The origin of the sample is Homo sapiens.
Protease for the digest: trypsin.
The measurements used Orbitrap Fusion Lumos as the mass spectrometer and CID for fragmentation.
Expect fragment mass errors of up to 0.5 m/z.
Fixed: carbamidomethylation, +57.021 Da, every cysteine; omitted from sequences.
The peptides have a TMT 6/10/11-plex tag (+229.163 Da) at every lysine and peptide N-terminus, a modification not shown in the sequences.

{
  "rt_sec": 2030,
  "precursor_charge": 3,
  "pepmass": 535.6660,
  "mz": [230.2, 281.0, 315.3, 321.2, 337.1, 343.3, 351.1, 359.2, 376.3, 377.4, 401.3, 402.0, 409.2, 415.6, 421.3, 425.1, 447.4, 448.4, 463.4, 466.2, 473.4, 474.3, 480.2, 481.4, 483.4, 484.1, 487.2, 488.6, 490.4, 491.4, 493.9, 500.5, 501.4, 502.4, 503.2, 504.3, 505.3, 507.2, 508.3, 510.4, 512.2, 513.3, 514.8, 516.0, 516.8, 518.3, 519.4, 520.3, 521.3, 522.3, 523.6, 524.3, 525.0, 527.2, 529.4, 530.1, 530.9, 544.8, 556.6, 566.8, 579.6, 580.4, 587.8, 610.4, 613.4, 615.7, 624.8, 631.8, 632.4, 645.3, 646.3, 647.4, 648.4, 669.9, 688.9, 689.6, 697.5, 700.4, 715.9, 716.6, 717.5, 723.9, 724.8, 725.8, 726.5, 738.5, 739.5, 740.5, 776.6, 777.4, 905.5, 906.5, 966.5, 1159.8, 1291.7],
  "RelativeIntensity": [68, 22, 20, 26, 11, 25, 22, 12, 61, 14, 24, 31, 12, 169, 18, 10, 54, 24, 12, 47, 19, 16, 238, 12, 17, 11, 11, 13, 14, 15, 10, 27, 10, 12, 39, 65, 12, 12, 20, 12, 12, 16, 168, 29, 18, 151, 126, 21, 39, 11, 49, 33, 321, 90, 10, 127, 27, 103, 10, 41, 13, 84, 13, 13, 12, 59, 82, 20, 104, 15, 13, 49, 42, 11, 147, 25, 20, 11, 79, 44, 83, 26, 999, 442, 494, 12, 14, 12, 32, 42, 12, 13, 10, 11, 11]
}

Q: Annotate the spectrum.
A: 480.2 = b(4)++, 415.6 = b(3)++ or y(7)-H2O+++, 518.3 = y(3), 530.1 = p-H2O+++, 544.8 = b(5)++, 376.3 = y(1), 447.4 = y(2), 647.4 = y(4), 776.6 = y(5), 500.5 = y(3)-H2O, 343.3 = b(1), 631.8 = y(7)++, 377.4 = y(1) iso1, 501.4 = y(3)-H2O iso1

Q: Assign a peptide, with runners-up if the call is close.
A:
1. IKEEEAAK - confident

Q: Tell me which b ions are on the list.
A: b1, b4 and b5.